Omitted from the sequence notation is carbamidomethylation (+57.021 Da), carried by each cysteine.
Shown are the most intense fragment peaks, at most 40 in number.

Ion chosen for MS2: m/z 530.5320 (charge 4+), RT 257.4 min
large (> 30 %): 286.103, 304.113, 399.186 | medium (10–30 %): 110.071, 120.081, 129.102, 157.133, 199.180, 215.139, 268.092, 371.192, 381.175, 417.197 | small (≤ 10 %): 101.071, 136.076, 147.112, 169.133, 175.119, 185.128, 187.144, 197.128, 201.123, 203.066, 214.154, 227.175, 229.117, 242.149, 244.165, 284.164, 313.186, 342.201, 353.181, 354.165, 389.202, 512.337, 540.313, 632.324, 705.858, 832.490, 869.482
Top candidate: AIQINPAFADAHSNLASIHK picked at isotope +1
P(correct): 90%
Other candidates: nothing close
Elemental formula: C94H148N28O28 | Monoisotopic mass: 2117.1018 Da | Taxon: Homo sapiens
Peaks accounted for: y1+ +K = 147.112, y8+ = 869.482, y12++ = 632.324, y13++ +F = 705.858, b2+ +AI = 185.128, b3+ +Q = 313.186, b5+ +IN = 540.313, y1-H2O+ = 129.102, a2+ = 157.133, immonium Q = 101.071, immonium H = 110.071, immonium F = 120.081

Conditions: The sample comes from Homo sapiens. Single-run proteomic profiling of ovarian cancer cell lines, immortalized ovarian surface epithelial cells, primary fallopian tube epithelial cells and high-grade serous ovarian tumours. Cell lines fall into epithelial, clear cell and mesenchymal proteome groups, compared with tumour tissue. Conditions of this sample: material: cell line; strain: PEO4. The protease used was trypsin. The method of fragmentation was HCD.